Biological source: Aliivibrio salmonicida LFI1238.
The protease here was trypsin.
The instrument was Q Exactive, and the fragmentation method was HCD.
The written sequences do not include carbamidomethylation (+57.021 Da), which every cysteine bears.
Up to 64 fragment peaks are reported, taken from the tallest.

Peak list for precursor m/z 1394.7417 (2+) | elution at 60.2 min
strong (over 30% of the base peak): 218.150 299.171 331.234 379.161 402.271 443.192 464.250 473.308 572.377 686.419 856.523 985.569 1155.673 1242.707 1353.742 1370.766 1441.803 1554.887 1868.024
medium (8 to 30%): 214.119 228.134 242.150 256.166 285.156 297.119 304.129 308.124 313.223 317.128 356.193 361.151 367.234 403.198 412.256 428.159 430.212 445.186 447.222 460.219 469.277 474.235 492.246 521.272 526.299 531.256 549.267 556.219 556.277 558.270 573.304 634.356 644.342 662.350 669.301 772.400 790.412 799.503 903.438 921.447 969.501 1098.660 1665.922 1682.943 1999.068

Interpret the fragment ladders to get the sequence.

With m/z 1394.7417 and charge 2+, the precursor has a neutral mass of 2787.469 Da.

The y ladder begins at 19.018 (water plus a proton) and is read from the C-terminus:
y2 218.150: +199.132 = a gap that may be A + K (this step gives no order)
y3 331.234: +113.084 = L/I
y4 402.271: +71.037 = A
y5 473.308: +71.037 = A
y6 572.377: +99.069 = V
y7 686.419: +114.042 = N
y8 799.503: +113.084 = L/I
y9 856.523: +57.020 = G
y10 985.569: +129.046 = E
y11 1098.660: +113.091 = L/I
y12 1155.673: +57.013 = G
y13 1242.707: +87.034 = S
y14 1370.766: +128.059 = Q
y15 1441.803: +71.037 = A
y16 1554.887: +113.084 = L/I
y17 1682.943: +128.056 = Q
y19 1868.024: +185.081 = a gap that may be A + N, or G + Q (this step gives no order)
y20 1999.068: +131.044 = M
What remains between the final y ion and the whole peptide (MH+)? 789.41 = an unassigned stretch

From a start of one proton (1.007), the b ions read from the N-terminal end:
b? 379.161: +378.154 = an unassigned stretch
b? 492.246: +113.085 = L/I
b? 549.267: +57.021 = G
b? 662.350: +113.083 = L/I
b? 790.412: +128.062 = Q
b? 921.447: +131.035 = M

Sequence with mass gaps: {378.154}LGLQM{185.081}QLAQSGLEGLNVAAL{199.132}. Any L could be I.

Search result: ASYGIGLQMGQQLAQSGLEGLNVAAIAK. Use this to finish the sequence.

ASYG accounts for the 378.154 gap (calc. 378.154).
GQ accounts for the 185.081 gap (calc. 185.080).
AK accounts for the 199.132 gap (calc. 199.132).
Calculated mass 2787.459 Da; observed 2787.469 Da.

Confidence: 99%
Labelled peaks: 214.119: internal NV, 218.150: y2, 228.134: internal LN, 242.150: internal LQ, 256.166: internal AAI, 285.156: internal GLN, 299.171: internal GLQ, 304.129: b3-H2O, 308.124: internal SYG, 313.223: y3-H2O, 317.128: internal QMG, 331.234: y3, 356.193: internal NVAA, 361.151: b4-H2O, 379.161: b4, 402.271: y4, 412.256: internal IGLQ, 430.212: internal GLQM, 445.186: internal QMGQ, 464.250: a5, 473.308: y5, 474.235: b5-H2O, 492.246: b5, 521.272: a6, 531.256: b6-H2O, 549.267: b6, 572.377: y6, 634.356: a7, 644.342: b7-H2O, 662.350: b7, 686.419: y7, 772.400: b8-H2O, 790.412: b8, 799.503: y8, 856.523: y9, 903.438: b9-H2O, 921.447: b9, 985.569: y10, 1098.660: y11, 1155.673: y12, 1242.707: y13, 1353.742: y14-NH3, 1370.766: y14, 1441.803: y15, 1554.887: y16, 1665.922: y17-NH3, 1682.943: y17, 1868.024: y19, 1999.068: y20